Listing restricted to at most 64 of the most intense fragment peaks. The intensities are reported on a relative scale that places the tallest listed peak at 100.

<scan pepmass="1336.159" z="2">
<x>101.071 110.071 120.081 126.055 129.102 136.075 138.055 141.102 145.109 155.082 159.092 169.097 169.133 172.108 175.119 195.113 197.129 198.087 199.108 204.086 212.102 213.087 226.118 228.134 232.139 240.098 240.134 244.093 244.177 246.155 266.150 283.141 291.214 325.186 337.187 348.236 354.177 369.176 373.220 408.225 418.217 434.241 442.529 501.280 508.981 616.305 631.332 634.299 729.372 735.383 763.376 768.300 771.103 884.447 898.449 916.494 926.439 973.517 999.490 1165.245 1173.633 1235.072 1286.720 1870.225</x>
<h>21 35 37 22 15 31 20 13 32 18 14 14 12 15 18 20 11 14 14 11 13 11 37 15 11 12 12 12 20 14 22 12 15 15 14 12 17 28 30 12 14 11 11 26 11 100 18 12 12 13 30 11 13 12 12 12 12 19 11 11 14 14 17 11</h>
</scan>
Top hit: (itraq4)-VEQDFYTDQDLSIGATINVWGR
Confidence: high, 99%
Matched intensity: 43%; Order not fixed by the main ion series: T7-D10, S12-I13, A15-I17, N18-V19
Annotation: {"175.119": "y1", "232.139": "y2", "418.217": "y3", "631.332": "y5", "916.494": "y8", "973.517": "y9", "1173.633": "y11", "1286.720": "y12", "244.177": "b1", "373.220": "b2", "501.280": "b3", "616.305": "b4", "763.376": "b5", "926.439": "b6", "735.383": "a5", "101.071": "immonium Q", "120.081": "immonium F", "136.075": "immonium Y", "159.092": "immonium W", "145.109": "cleaved tag"}

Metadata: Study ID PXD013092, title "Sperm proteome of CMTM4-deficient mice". Taxonomy: Mus musculus. Recorded for this sample: material: sperm; itraq mix: Cmtm4 knockout and wild type. The protein sample was treated with trypsin for digestion. Note that the instrument was Q Exactive.